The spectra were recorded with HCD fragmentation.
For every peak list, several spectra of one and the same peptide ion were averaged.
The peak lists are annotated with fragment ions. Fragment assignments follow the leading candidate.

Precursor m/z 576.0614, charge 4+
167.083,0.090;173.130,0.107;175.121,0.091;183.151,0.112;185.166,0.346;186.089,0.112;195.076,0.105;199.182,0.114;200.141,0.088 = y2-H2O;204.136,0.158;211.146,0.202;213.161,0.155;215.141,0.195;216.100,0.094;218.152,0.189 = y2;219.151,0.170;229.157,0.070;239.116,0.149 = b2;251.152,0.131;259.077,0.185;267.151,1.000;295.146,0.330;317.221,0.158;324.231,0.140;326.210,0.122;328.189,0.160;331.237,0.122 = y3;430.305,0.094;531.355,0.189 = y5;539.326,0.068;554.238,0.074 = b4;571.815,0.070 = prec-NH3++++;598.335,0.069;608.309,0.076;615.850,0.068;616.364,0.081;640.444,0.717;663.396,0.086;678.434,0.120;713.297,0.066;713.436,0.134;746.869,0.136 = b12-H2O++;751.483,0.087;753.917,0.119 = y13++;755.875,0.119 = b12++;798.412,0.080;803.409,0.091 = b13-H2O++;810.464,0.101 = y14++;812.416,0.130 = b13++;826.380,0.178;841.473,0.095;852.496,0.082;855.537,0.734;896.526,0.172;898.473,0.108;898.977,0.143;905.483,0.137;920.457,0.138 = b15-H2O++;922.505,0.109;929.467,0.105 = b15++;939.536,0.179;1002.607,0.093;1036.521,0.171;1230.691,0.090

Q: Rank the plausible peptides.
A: HTWEKLEDREVSLFSILAK (99%)

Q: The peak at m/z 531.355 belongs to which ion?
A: Ion y5 is the peak at m/z 531.355: the last 5 residues (SILAK), charge 1+.

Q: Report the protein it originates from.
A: 7-carboxy-7-deazaguanine synthase (queE, P64554), residues 42 to 60.